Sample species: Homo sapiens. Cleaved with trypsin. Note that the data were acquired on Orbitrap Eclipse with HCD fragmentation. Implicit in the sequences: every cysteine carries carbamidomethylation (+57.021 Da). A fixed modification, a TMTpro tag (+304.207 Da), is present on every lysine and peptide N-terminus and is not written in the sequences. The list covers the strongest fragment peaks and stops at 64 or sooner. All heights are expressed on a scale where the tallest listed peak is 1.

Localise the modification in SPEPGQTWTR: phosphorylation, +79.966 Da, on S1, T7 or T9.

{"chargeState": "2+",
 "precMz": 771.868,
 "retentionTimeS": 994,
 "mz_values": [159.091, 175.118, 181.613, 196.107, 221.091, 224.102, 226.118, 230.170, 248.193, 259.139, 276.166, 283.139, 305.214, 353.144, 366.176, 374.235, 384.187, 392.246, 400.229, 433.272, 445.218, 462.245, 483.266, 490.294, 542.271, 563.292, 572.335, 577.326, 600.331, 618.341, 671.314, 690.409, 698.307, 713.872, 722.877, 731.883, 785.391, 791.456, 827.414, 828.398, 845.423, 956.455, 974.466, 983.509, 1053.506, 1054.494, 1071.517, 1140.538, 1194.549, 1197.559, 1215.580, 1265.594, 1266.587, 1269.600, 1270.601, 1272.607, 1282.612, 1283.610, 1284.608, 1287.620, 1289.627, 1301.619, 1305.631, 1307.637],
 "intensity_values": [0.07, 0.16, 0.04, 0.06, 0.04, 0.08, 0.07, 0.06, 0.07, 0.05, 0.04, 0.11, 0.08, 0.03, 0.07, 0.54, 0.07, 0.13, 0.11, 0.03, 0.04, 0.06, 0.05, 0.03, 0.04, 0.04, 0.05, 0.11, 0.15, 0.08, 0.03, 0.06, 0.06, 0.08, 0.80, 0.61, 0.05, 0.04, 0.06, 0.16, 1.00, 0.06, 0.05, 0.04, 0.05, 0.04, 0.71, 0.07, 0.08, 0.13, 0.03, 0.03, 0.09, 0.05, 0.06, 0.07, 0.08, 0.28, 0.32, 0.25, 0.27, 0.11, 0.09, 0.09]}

Judged by b3 at 698.307, y7 at 845.423 and y9 at 1071.517, the fit is to S1 and not to T7. The assignment to S1 agrees with b3 at 698.307, y7 at 845.423 and y9 at 1071.517, while the assignment to T9 does not. Modification site S1, peptide S(+79.97)PEPGQTWTR.

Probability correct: 99%
Fragment ions: y7 (845.423), parent-H3PO4 2+ (722.877), y9 (1071.517), y7-NH3 (828.398), y1 (175.118), b3-H3PO4 (600.331), PGQ internal (283.139), whole tag (305.214), imm. W (159.091), PGQT internal (384.187), y6-NH3 2+ (366.176), y7-H2O (827.414), y8-H2O (956.455), b3 (698.307), y3 (462.245), y9-H2O (1053.506), y2-NH3 (259.139), y8 (974.466), y4 (563.292), y3-NH3 (445.218), y9-NH3 (1054.494), y2 (276.166), b7-H3PO4 (983.509), PGQTWT internal (671.314)